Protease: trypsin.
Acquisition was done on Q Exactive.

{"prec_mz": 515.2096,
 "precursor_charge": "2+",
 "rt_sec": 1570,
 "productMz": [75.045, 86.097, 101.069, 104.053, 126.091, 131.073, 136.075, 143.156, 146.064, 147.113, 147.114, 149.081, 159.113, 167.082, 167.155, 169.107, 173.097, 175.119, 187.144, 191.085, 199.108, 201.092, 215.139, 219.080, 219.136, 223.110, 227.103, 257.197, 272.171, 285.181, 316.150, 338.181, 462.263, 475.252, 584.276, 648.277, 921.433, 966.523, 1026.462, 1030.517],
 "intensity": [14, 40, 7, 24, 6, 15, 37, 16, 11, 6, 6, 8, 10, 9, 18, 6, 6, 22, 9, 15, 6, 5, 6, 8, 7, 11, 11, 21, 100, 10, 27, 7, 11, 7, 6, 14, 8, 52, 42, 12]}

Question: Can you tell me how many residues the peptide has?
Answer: Residues: 9.

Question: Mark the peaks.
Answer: {"y1": 175.119, "y2": 272.171, "y6": 648.277, "b2": 219.080, "y6-64": 584.276, "a2": 191.085, "imm(M)": 104.053, "imm(Y)": 136.075}

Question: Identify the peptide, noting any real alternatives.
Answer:
* MSYGGM[+15.9949]DPR: very strong

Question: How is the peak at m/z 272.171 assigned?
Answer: The m/z 272.171 peak is y2, meaning the last 2 residues (PR), charge 1+.

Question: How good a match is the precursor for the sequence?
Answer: Compared with the calculated m/z (515.2101), the error amounts to -0.9 ppm.

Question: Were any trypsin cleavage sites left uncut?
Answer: None present.

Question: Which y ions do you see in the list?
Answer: y1, y2 and y6.